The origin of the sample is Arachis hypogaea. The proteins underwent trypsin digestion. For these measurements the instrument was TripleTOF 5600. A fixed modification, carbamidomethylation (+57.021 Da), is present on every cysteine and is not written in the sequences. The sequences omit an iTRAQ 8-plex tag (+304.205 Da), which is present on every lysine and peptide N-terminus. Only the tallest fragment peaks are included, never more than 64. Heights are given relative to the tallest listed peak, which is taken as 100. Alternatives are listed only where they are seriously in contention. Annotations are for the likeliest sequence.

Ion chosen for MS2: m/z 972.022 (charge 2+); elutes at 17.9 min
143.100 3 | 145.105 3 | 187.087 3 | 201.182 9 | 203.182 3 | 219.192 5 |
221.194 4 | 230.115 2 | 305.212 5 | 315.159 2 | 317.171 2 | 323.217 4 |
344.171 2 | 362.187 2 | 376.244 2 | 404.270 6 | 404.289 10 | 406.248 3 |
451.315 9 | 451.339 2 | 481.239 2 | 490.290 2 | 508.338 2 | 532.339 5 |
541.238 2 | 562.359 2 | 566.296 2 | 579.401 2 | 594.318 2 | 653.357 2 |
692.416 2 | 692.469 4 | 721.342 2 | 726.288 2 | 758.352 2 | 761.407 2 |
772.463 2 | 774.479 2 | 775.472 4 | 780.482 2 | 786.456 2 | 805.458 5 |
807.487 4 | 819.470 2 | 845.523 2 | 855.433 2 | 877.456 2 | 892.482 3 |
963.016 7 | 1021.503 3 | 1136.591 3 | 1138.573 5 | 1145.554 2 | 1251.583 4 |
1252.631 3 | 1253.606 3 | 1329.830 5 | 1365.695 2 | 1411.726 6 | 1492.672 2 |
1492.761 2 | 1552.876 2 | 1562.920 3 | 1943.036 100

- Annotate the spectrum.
  precursor 1943.036, b1 404.289, y1 451.315, precursor-H2O++ 963.016, y9 1411.726, tag ion 305.212, y7 1138.573, b2 532.339, b4 805.458, y3 692.469, y4 807.487, b8 1251.583, b5 892.482, y2-NH3 562.359

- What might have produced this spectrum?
  * VQCLSEDDLQK (0.99)